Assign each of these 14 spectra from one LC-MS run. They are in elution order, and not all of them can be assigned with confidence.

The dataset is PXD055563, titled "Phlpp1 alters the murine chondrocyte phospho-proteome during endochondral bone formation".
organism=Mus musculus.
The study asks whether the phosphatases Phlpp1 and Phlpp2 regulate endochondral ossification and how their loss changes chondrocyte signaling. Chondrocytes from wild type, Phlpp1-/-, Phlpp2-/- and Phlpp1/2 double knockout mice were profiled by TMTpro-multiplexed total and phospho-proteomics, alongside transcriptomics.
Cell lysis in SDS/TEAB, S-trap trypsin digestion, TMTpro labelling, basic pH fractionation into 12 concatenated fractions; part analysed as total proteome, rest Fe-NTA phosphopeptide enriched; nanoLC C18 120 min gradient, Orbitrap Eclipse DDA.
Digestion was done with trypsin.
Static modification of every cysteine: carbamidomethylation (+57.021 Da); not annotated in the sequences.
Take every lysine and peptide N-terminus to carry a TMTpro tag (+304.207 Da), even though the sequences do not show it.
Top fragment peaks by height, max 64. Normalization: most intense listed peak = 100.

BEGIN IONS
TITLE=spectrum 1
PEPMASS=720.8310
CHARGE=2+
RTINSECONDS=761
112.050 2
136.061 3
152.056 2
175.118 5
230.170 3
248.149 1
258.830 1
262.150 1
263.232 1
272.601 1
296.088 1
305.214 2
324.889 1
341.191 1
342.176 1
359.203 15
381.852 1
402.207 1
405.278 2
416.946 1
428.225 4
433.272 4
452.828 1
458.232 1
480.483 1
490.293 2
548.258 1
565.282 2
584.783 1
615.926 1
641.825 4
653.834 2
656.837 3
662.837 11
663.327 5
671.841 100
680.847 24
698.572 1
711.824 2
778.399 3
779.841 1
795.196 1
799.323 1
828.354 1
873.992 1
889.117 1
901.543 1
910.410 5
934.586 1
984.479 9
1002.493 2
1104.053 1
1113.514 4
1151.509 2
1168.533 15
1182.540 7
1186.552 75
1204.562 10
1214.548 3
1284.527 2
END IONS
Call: QGSGSGHS(+79.97)PSR, probability 99%
Mods: phosphorylation on S8
Marked peaks:
mz,ion
175.118,y1
262.150,y2
305.214,tag ion
341.191,y3-H2O
342.176,y3-NH3
359.203,y3
405.278,a1
428.225,y4-H3PO4
433.272,b1
458.232,b7^2
490.293,b2
565.282,y5-H3PO4
584.783,b10-H3PO4^2
671.841,p-H3PO4^2
711.824,p-H2O^2
778.399,b6
910.410,y10-H3PO4
984.479,b8-H3PO4

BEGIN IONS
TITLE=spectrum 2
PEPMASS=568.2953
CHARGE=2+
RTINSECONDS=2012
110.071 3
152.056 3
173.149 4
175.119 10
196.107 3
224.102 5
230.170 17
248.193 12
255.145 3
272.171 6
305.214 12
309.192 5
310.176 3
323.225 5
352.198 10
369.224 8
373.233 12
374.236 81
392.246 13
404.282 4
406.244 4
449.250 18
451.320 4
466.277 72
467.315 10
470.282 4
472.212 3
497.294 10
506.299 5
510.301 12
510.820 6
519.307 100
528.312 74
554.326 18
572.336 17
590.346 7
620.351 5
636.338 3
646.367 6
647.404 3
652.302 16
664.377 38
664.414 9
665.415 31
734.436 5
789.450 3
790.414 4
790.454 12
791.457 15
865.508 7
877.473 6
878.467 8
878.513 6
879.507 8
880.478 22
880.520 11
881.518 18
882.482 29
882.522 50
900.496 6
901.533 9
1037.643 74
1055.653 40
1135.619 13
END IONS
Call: S(+79.97)PTPPPR, probability 99%
Mods: phosphorylation on S1
Marked peaks:
mz,ion
175.119,y1
255.145,y2-NH3
272.171,y2
305.214,tag ion
352.198,y3-NH3
369.224,y3
449.250,y4-NH3
466.277,y4
472.212,b1
519.307,p-H3PO4^2
572.336,b3-H3PO4
646.367,y6-H2O
652.302,b3-H2O
664.377,y6

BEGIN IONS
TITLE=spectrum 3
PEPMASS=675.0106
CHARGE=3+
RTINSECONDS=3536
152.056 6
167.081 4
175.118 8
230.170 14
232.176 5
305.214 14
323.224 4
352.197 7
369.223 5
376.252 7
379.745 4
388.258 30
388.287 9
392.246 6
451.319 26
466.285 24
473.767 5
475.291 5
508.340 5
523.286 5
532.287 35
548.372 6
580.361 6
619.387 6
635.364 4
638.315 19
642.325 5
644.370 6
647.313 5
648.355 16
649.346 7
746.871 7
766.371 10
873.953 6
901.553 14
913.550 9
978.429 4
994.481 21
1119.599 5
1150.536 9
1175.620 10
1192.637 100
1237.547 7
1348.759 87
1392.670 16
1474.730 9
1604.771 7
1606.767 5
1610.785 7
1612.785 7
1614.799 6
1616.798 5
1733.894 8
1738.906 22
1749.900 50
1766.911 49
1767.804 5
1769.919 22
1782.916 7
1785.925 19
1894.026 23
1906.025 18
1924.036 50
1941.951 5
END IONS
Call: SMDQLDSS(+79.97)PARK, probability 80%; alternatively SMDQLDS(+79.97)SPARK, probability 20%
The doubt is over which residue is modified.
Marked peaks for the leading candidate:
mz,ion
305.214,tag ion
379.745,y4-NH3^2
388.258,y4^2
392.246,b1
451.319,y1
466.285,y6-H3PO4^2
523.286,b2
638.315,b3
644.370,y9-H3PO4^2
766.371,b4
994.481,b6
1150.536,b8-H3PO4
1474.730,b11-H3PO4

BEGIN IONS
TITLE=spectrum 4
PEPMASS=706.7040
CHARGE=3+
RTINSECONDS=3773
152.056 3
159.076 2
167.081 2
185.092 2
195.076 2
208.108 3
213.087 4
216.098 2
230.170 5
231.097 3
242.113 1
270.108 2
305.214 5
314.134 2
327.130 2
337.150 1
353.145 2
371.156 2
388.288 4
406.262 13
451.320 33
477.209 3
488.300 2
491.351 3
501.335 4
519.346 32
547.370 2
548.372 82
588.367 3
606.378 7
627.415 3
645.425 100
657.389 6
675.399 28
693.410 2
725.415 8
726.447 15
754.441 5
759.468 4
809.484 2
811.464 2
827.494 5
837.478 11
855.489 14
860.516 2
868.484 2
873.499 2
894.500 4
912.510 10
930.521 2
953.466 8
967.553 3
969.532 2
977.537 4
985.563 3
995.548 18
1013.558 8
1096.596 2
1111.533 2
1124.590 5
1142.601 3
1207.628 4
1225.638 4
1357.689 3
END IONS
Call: TLSS(+79.97)PTGTETNPPK, probability 80%; alternatively TLSSPT(+79.97)GTETNPPK, probability 20%
The doubt is over which residue is modified.
Marked peaks for the leading candidate:
mz,ion
159.076,TG internal
213.087,TE-H2O internal
216.098,TN internal
231.097,TE internal
305.214,tag ion
406.262,b1
451.320,y1
491.351,a2
501.335,b2-H2O
519.346,b2
548.372,y2
588.367,b3-H2O
606.378,b3
627.415,y3-H2O
645.425,y3
675.399,b4-H3PO4
759.468,y4
860.516,y5
873.499,b6-H3PO4
930.521,b7-H3PO4
953.466,b6-H2O
1111.533,b8-H2O

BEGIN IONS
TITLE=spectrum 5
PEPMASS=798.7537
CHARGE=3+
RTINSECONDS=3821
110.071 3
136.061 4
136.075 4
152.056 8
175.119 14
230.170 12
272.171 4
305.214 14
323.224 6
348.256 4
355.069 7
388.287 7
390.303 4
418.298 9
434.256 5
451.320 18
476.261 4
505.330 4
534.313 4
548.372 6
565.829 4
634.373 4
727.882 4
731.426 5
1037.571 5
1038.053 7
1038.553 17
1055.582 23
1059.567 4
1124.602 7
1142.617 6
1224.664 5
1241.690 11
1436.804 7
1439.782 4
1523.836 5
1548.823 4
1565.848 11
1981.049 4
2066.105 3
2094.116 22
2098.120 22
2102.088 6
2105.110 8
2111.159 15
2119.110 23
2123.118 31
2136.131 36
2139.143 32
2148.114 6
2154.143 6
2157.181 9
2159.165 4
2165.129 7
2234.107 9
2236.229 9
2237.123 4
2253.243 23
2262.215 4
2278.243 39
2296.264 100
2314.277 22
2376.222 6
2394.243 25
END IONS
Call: ISPEERRS(+79.97)PPTSGLQSLR, probability 90%
Mods: phosphorylation on S8
Marked peaks:
mz,ion
175.119,y1
305.214,tag ion
390.303,a1
418.298,b1
505.330,b2
731.426,b4
1037.571,y10-H2O
1038.553,y10-NH3
1055.582,y10
1124.602,y11-H3PO4
1241.690,b8-H3PO4
1436.804,y13-H3PO4
1565.848,y14-H3PO4
2394.243,p

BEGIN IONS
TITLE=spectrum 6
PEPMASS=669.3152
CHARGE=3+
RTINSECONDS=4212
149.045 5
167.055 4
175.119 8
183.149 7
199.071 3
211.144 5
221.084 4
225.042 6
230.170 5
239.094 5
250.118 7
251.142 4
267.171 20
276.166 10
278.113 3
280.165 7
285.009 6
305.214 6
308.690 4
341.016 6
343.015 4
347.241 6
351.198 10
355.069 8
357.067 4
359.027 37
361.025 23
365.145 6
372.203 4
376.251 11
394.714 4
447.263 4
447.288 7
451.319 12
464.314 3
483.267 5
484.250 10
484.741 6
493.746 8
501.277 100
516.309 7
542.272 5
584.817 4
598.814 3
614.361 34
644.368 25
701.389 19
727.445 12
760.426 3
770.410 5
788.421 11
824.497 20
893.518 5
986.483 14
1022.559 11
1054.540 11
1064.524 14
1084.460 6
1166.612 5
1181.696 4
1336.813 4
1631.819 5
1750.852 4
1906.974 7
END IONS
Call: AAS(+79.97)QGSES(+79.97)PLLPTQR, probability 99%
Mods: phosphorylation on S3 and phosphorylation on S8
Marked peaks:
mz,ion
175.119,y1
183.149,PL-CO internal
211.144,PL internal
251.142,y4^2
305.214,tag ion
376.251,b1
447.263,y8-H3PO4^2
447.288,b2
483.267,y4-H2O
484.250,y4-NH3
501.277,y4
516.309,b3-H3PO4
614.361,y5
644.368,b4-H3PO4
701.389,b5-H3PO4
727.445,y6
788.421,b6-H3PO4
824.497,y7
893.518,y8-H3PO4
1022.559,y9-H3PO4
1084.460,b8-H3PO4
1166.612,y11-H3PO4

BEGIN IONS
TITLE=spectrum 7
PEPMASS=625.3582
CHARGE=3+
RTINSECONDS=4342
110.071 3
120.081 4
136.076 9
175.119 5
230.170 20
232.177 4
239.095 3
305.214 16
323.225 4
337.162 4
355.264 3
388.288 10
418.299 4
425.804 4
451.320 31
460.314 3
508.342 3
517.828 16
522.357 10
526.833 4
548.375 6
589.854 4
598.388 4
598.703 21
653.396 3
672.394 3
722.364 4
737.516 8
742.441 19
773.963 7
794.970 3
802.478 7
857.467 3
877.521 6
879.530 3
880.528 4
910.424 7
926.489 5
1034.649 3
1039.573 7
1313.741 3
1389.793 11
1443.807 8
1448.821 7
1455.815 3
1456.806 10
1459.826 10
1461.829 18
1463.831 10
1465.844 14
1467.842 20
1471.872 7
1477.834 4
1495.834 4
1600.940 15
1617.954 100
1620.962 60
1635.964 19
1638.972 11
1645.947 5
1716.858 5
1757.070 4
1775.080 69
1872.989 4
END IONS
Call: KLS(+79.97)DGSFK, probability 99%
Mods: phosphorylation on S3
Marked peaks:
mz,ion
120.081,imm(F)
305.214,tag ion
425.804,b2^2
451.320,y1
460.314,b3-H3PO4^2
517.828,b4-H3PO4^2
589.854,b6-H3PO4^2
598.388,y2
737.516,b1
742.441,y4
857.467,y5
926.489,y6-H3PO4
1034.649,b4-H3PO4
1039.573,y7-H3PO4

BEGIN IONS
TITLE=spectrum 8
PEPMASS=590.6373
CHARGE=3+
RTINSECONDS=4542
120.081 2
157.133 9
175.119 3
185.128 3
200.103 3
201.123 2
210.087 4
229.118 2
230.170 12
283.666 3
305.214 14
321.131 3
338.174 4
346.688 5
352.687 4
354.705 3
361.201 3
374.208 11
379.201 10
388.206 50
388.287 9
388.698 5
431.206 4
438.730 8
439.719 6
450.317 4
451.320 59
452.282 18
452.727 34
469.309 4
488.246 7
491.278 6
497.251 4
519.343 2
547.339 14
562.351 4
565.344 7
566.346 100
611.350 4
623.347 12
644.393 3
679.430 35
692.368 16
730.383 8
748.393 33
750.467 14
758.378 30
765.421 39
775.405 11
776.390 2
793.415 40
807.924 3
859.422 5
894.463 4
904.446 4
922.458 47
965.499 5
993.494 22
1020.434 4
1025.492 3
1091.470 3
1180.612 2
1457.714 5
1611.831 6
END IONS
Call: FNGS(+79.97)TEALDK, probability 95%
Mods: phosphorylation on S4
Marked peaks:
mz,ion
120.081,imm(F)
157.133,AL-CO internal
185.128,AL internal
201.123,LD-CO internal
229.118,LD internal
305.214,tag ion
451.320,y1
452.282,b1
566.346,y2
623.347,b3
679.430,y3
692.368,b4-H3PO4
750.467,y4
793.415,b5-H3PO4
922.458,b6-H3PO4
993.494,b7-H3PO4
1020.434,b6
1091.470,b7

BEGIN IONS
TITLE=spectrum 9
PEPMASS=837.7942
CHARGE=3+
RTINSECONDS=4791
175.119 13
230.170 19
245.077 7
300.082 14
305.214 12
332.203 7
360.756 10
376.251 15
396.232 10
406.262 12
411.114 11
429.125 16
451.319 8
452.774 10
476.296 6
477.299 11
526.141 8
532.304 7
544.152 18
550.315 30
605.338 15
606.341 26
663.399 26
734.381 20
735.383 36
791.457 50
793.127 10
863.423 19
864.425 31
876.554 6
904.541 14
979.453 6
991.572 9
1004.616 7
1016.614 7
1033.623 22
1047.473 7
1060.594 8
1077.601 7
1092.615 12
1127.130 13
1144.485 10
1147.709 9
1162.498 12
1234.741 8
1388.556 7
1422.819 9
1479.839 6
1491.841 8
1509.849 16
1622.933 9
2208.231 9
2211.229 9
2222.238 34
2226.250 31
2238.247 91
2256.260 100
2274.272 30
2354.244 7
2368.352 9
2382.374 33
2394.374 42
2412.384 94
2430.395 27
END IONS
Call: TGSLQLSSTSIGTSS(+79.97)LKR, probability 55%; alternatively TGSLQLSSTSIGTS(+79.97)SLKR, probability 40%; alternatively TGSLQLSSTSIGT(+79.97)SSLKR, probability 5%
The doubt is over which residue is modified.
Marked peaks for the leading candidate:
mz,ion
175.119,y1
305.214,tag ion
360.756,y3^2
406.262,b1
532.304,b3-H2O
550.315,b3
663.399,b4
791.457,b5
876.554,y5-H3PO4
904.541,b6
991.572,b7
1060.594,b8-H2O
1147.709,y8-H3PO4
1234.741,y9-H3PO4
1422.819,y11-H3PO4
1509.849,y12-H3PO4
1622.933,y13-H3PO4

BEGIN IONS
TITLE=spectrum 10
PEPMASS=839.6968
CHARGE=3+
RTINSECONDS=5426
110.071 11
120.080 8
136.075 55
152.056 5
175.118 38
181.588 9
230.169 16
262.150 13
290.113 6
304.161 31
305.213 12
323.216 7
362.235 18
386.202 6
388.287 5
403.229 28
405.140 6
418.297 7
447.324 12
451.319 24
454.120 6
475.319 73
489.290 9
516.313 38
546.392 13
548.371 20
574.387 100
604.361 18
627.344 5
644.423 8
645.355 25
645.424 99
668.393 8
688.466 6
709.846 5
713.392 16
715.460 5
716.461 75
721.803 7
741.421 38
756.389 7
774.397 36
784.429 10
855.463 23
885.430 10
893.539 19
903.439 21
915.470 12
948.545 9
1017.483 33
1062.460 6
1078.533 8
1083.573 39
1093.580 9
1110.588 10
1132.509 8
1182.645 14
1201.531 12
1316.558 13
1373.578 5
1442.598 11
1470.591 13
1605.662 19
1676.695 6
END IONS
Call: GLVAAYS(+79.97)GDS(+79.97)DNEEELVER, probability 95%
Mods: phosphorylation on S7 and phosphorylation on S10
Marked peaks:
mz,ion
136.075,imm(Y)
175.118,y1
304.161,y2
305.213,tag ion
362.235,b1
386.202,y3-NH3
403.229,y3
447.324,a2
475.319,b2
516.313,y4
546.392,a3
574.387,b3
627.344,y5-H2O
645.355,y5
645.424,b4
688.466,a5
716.461,b5
756.389,y6-H2O
774.397,y6
885.430,y7-H2O
903.439,y7
948.545,b7-H3PO4
1017.483,y8
1132.509,y9
1201.531,y10-H3PO4
1316.558,y11-H3PO4
1373.578,y12-H3PO4

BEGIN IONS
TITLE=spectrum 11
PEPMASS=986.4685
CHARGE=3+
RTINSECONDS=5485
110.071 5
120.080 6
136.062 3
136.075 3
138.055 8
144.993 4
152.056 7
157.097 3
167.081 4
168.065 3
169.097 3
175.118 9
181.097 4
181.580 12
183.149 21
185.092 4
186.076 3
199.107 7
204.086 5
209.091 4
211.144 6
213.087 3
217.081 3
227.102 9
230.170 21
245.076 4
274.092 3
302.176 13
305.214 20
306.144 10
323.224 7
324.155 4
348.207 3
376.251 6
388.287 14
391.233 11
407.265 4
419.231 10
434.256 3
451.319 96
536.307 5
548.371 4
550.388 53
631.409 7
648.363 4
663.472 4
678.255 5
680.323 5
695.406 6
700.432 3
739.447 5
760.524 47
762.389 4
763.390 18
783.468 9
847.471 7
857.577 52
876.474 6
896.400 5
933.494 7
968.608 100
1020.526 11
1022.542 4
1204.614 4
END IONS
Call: ATGNDIGSPSPSAFCDLTS(+79.97)PM(+15.99)K, probability 70%; alternatively ATGNDIGSPSPSAFCDLT(+79.97)SPM(+15.99)K, probability 15%
The doubt is over which residue is modified.
Marked peaks for the leading candidate:
mz,ion
120.080,imm(F)
305.214,tag ion
306.144,SAF internal
348.207,y3^2
376.251,b1
451.319,y1
631.409,y3-CH4SO
648.363,b4
678.255,PSAFCD internal
695.406,y3
763.390,b5
876.474,b6
933.494,b7
1020.526,b8
1204.614,b10

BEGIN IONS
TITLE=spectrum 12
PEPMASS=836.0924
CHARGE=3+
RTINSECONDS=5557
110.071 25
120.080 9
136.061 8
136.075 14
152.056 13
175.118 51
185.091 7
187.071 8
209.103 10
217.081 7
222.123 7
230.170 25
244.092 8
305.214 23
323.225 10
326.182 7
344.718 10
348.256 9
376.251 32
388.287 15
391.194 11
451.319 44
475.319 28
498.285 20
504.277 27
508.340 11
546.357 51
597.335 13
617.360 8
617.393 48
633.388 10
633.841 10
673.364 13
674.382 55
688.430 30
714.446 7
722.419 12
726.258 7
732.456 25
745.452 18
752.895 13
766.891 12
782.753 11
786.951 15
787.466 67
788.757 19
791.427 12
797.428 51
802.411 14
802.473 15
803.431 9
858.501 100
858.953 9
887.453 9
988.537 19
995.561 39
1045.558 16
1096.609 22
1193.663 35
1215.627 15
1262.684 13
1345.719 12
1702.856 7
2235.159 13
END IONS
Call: AVAAAGGGEGTS(+79.97)PTHALGILTDR, probability 98%
Mods: phosphorylation on S12
Marked peaks:
mz,ion
110.071,imm(H)
175.118,y1
187.071,GE internal
209.103,HA internal
217.081,TD internal
244.092,GGE internal
305.214,tag ion
348.256,a1
376.251,b1
391.194,y3
475.319,b2
498.285,y9^2
504.277,y4
546.357,b3
597.335,y11^2
617.360,y5
617.393,b4
674.382,y6
688.430,b5
745.452,b6
787.466,y7
802.473,b7
803.431,p-H3PO4^3
858.501,y8
988.537,b9
995.561,y9
1045.558,b10
1096.609,y10
1193.663,y11
1215.627,b12-H3PO4
1262.684,y12-H3PO4

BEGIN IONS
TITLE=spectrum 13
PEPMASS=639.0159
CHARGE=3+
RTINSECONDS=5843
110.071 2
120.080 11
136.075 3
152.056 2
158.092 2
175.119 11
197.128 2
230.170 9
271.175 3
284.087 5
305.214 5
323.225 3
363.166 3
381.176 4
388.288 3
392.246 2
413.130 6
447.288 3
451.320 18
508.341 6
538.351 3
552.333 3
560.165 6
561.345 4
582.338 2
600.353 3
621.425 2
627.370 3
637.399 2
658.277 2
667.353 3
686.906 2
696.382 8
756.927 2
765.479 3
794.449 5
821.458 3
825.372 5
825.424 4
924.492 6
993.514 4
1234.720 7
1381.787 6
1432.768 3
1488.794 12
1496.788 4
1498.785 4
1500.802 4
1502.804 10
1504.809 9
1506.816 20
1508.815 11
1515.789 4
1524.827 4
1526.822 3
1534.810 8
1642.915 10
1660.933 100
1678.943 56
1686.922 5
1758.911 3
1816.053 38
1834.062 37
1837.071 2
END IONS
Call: SKS(+79.97)VENFFLR, probability 90%
Mods: phosphorylation on S3
Marked peaks:
mz,ion
120.080,imm(F)
158.092,y1-NH3
175.119,y1
271.175,y2-NH3
305.214,tag ion
392.246,b1
447.288,b3-H3PO4^2
561.345,b5-H3PO4^2
582.338,y4
667.353,b6^2
696.382,y5
825.424,y6
924.492,y7
993.514,y8-H3PO4

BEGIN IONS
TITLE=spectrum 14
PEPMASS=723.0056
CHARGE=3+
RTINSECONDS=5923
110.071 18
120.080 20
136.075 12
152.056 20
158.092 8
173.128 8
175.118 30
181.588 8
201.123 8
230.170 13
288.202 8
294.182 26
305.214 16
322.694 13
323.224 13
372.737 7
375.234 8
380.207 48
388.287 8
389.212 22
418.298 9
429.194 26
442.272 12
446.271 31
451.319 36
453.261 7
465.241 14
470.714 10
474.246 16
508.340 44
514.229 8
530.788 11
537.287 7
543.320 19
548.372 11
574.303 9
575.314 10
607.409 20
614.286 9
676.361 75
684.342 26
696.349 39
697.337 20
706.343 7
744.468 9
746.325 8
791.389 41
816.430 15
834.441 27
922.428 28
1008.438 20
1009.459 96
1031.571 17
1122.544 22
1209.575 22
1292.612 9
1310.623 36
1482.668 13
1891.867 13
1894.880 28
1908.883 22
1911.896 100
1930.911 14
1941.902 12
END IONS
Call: RGS(+79.97)GDTSISMDTEASIR, probability 99%
Mods: phosphorylation on S3
Marked peaks:
mz,ion
158.092,y1-NH3
173.128,SI-CO internal
175.118,y1
201.123,SI internal
288.202,y2
294.182,b3-H3PO4^2
305.214,tag ion
322.694,b4-H3PO4^2
375.234,y3
380.207,b5-H3PO4^2
429.194,b5^2
446.271,y4
470.714,b6-H2O^2
474.246,b7-H3PO4^2
514.229,b7-H2O^2
530.788,b8-H3PO4^2
574.303,b9-H3PO4^2
575.314,y5
614.286,b9-H2O^2
676.361,y6
697.337,b11-H3PO4^2
746.325,b11^2
791.389,y7
922.428,y8
1009.459,y9
1122.544,y10
1209.575,y11
1292.612,y12-H2O
1310.623,y12
1482.668,y14